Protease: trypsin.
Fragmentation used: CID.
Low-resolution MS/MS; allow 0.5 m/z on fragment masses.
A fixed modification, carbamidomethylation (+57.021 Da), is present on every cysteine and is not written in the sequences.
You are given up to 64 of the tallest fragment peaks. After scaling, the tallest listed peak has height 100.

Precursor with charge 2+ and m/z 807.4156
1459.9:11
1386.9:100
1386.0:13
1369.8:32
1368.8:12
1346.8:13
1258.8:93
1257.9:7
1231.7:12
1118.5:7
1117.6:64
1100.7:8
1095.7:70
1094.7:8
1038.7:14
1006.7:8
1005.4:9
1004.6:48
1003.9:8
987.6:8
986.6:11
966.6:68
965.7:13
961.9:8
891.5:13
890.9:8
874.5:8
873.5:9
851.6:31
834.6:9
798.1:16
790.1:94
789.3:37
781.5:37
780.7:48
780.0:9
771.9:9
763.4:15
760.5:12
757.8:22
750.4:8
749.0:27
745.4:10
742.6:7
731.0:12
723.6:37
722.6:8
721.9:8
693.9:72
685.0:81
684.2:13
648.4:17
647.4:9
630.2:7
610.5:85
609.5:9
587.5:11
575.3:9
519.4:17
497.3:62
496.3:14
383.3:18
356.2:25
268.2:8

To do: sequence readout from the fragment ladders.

The neutral mass of the precursor (m/z 807.4156, 2+) is 1612.817 Da.

y-ion ladder, read starting at the C-terminus, from H2O plus a proton (19.018):
y(n) 268.2: +249.2 = a gap, left open
y(n) 383.3: +115.1 = D
y(n) 497.3: +114.0 = N
y(n) 610.5: +113.2 = L/I
y(n) 723.6: +113.1 = L/I
y(n) 851.6: +128.0 = K/Q
y(n) 966.6: +115.0 = D
y(n) 1095.7: +129.1 = E
y(n) 1258.8: +163.1 = Y
y(n) 1386.9: +128.1 = K/Q
How far from the last y ion to MH+? 226.9 = a mass that would fit A + R, or K/Q + V, or L/I + N

b ladder (N-terminus first), start = proton (1.007):
b(n) 356.2: +355.2 = a gap, left open
b(n) 519.4: +163.2 = Y
b(n) 648.4: +129.0 = E
b(n) 763.4: +115.0 = D
b(n) 891.5: +128.1 = K/Q
b(n) 1004.6: +113.1 = L/I
b(n) 1117.6: +113.0 = L/I
b(n) 1231.7: +114.1 = N
b(n) 1346.8: +115.1 = D
b(n) 1459.9: +113.1 = L/I
What remains between the final b ion and the whole peptide (MH+, less water)? 135.9 = a gap, left open

So far the sequence reads (226.9 Da)(K/Q)YED(K/Q)LLNDL(135.9 Da), with masses in place of the unread parts. Leu and Ile weigh the same, so both are written L.

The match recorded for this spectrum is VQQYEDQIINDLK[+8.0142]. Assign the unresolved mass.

Gap 226.9 -> VQ (227.127)
Gap 135.9 -> K[+8.0142] (136.109)
Whole peptide: calculated 1612.819 Da, measured 1612.817.

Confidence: high, 99%
Peak identities: 1386.9 [y11] | 1258.8 [y10] | 610.5 [y5] | 693.9 [y11++] | 1095.7 [y9] | 966.6 [y8] | 1117.6 [b9] | 497.3 [y4] | 1004.6 [b8] | 723.6 [y6] | 1369.8 [y11-NH3] | 851.6 [y7] | 356.2 [b3] | 383.3 [y3] | 519.4 [b4] | 648.4 [b5] | 763.4 [b6] | 891.5 [b7] | 1346.8 [b11] | 1231.7 [b10] | 1368.8 [y11-H2O] | 986.6 [b8-H2O] | 1459.9 [b12] | 745.4 [b6-H2O] | 834.6 [y7-NH3] | 873.5 [b7-H2O] | 1005.4 [b8 iso1] | 268.2 [y2] | 1100.7 [b9-NH3] | 1118.5 [b9 iso1]